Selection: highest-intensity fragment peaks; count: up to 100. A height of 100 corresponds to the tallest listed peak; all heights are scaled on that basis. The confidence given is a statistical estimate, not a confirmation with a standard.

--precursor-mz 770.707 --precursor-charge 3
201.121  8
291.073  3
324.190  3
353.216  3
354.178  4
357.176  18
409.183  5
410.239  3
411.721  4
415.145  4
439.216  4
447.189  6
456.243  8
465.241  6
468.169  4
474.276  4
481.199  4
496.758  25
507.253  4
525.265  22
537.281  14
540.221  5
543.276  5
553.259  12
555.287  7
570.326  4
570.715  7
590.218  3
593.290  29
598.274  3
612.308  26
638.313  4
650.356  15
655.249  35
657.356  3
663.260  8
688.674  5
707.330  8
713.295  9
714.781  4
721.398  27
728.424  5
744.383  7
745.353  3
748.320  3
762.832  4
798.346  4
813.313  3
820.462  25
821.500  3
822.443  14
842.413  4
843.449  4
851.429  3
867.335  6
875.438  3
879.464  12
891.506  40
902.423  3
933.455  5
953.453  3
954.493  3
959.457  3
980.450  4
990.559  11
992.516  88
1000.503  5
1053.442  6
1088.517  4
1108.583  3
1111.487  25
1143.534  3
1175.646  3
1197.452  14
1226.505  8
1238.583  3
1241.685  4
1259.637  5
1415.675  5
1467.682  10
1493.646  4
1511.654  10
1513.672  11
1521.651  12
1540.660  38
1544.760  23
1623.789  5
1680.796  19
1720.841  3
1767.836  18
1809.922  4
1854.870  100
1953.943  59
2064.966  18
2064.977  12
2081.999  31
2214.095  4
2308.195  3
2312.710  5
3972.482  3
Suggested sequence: DIQVSSGGVLKDPC(cam)FNPGYEK, 99%
Modifications: carbamidomethylation on C14
Formula: C101H156N26O34S
Theoretical neutral mass: 2309.0998 Da
Share of listed intensity explained: 39%
Bond coverage: 12 of 20
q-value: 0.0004
Organism: Mus musculus
Neutral mass: 2309.099 Da
Order not shown by the fragments: D1-I2, G8-V9, L10-K11, P13-F15, P17-G18, Y19-K21
Peak assignments: 1854.870: y17; 1953.943: y18; 2081.999: y19; 593.290: y5; 612.308: b6-H2O; 1111.487: y9; 525.265: b5-H2O; 1680.796: y15; 2064.966: y19-NH3; 1767.836: y16; 357.176: b3; 1467.682: y12; 456.243: b4; 707.330: y6; 201.121: a2; 1226.505: y10; 447.189: int(PGYE); 1623.789: y14; 543.276: b5; 439.216: y3; 354.178: y6 2+

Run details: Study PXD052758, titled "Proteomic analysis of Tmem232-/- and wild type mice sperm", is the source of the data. The analysed material came from Mus musculus. Sample conditions: material: sperm from caudal epididymis; time: 8 weeks old; multiplexed genotypes: Tmem232 knockout and wild type. The digest was prepared with trypsin. The mass spectrometer was timsTOF Pro. Peaks come from MaxQuant's processed lists, in which most multiply charged fragments are given as 1+.